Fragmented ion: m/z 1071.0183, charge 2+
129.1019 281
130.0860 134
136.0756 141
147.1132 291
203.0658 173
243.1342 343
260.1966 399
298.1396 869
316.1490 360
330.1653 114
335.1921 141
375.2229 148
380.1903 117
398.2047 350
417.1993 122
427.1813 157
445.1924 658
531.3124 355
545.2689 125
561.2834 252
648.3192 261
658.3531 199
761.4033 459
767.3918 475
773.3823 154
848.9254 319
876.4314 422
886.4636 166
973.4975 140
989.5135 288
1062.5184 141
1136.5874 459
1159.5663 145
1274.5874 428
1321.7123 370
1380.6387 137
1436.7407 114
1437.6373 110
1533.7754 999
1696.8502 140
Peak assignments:
  129.1019 y1-H2O
  130.0860 y1-NH3
  136.0756 Y immonium
  147.1132 y1
  203.0658 b2
  243.1342 internal-LE
  260.1966 y2
  298.1396 b3-H2O
  316.1490 b3
  330.1653 internal-SLE
  375.2229 y3
  398.2047 internal-PDGK
  417.1993 a4
  427.1813 b4-H2O
  445.1924 b4
  545.2689 internal-PDGKF
  561.2834 y5
  648.3192 y6
  658.3531 internal-PDGKFI
  761.4033 y7
  767.3918 y14 2+
  848.9254 y15 2+
  876.4314 y8
  989.5135 y9
  1136.5874 y10
  1321.7123 y12
  1380.6387 b12
  1533.7754 y14
  1696.8502 y15
Candidate: DSLEYPDGKFIDLSADDIK
Probability correct: 99%
Monoisotopic mass: 2140.0212 Da | Intensity explained: 82% | Observed mass: 2140.022 Da

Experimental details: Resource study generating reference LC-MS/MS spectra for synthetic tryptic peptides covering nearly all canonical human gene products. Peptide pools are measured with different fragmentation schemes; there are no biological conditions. Conditions of this sample: run type: standard. Fragment ions were generated by HCD. Source: synthetic peptides.